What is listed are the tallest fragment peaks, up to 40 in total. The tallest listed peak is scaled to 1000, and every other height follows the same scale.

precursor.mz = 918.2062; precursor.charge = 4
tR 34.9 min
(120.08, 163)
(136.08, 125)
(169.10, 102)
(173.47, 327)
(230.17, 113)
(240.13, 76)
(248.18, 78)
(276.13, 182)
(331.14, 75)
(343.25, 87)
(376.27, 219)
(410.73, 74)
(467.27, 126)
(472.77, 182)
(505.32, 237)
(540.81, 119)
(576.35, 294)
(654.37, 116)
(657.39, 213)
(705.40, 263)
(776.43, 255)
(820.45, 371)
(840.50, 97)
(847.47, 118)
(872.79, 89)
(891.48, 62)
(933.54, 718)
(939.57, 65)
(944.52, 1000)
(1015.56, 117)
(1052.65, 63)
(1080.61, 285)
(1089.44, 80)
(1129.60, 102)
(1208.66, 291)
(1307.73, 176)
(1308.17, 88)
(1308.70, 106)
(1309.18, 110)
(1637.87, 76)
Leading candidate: [TMT6plex]-LWQYIFQVC[Carbamidomethyl]AVGQEQSSSAENAPAAEAEK[TMT6plex] (almost certain, 99%)
Mods: a TMT 6/10/11-plex tag on the N-terminus, carbamidomethylation on C9 and a TMT 6/10/11-plex tag on K29; Elemental formula: C156[13C]8H251N39[15N]2O52S; Calculated mass: 3668.8187 Da; Error: -6.3 ppm; Bonds covered: 17 of 28; From protein: Putative phosphatidylinositol transporter protein (CTHT_0017550, G0S2K5); Position in protein: 24-52; Order taken from the database: W2-Q3, C9-V11, G12-E20
Matched peaks: 120.08 = immonium F | 136.08 = immonium Y | 169.10 = int AP | 230.17 = cleaved tag | 240.13 = int APA | 276.13 = int FQ | 331.14 = int VC[Carbamidomethyl]A | 343.25 = b(1) | 376.27 = y(1) | 472.77 = y(7) 2+ | 505.32 = y(2) | 576.35 = y(3) | 657.39 = b(3) | 705.40 = y(4) | 776.43 = y(5) | 820.45 = b(4) | 847.47 = y(6) | 933.54 = b(5) | 944.52 = y(7) | 1015.56 = y(8) | 1080.61 = b(6) | 1129.60 = y(9) | 1208.66 = b(7) | 1307.73 = b(8) | 1637.87 = b(11)

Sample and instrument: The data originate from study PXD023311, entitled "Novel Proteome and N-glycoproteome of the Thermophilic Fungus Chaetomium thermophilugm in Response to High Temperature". This one is from Thermochaetoides thermophila. Recorded for this sample: strain: CGMCC 3.17990; material: mycelium; medium: CCM medium; time: 3 days growth; temperature: 30, 50 and 55 °C mixed in one TMT set; fraction: 5. For digestion, trypsin was used. The instrument in this experiment was Q Exactive Plus; ions were fragmented by HCD.